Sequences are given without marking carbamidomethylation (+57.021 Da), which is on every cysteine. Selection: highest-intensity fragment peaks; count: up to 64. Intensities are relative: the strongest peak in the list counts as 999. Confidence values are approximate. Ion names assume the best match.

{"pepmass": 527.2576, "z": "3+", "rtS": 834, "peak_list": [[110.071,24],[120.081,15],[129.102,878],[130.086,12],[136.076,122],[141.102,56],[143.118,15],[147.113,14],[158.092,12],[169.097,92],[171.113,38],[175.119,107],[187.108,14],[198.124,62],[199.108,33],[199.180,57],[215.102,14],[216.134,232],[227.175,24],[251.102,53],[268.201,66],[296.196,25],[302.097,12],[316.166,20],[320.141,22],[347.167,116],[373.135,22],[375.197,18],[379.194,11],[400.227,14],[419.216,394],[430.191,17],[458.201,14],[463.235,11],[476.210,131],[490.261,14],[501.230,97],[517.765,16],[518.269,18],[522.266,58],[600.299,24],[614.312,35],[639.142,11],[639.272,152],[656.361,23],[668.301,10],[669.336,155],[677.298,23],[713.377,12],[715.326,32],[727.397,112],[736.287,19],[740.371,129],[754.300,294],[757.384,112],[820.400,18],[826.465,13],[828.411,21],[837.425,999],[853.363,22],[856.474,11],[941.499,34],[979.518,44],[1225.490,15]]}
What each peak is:
- 136.076: imm(Y)
- 158.092: y1-17
- 175.119: y1
- 199.180: a2
- 227.175: b2
- 302.097: int(N(+0.98)GE)
- 320.141: y5^2
- 347.167: y3
- 373.135: int(N(+0.98)GEA)
- 430.191: int(KN(+0.98)GE)
- 458.201: y4-18
- 476.210: y4
- 639.272: y5
- 656.361: b6
- 677.298: y12^2
- 727.397: b7
- 736.287: y6-18
- 754.300: y6
- 826.465: b8
- 853.363: y7
- 941.499: b9
- 1225.490: y11
Best hit: ILKN(+0.98)GEAVDYEGDR
ID confidence: high
Other possibilities: none close
Calculated monoisotopic mass: 1578.7526 Da; Share of listed intensity explained: 26%; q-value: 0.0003; Order not fixed by the main ion series: N4-E6, G12-D13

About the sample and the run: The analysed material came from Scophthalmus maximus. Digestion protease: trypsin. Acquired on Q Exactive HF with HCD.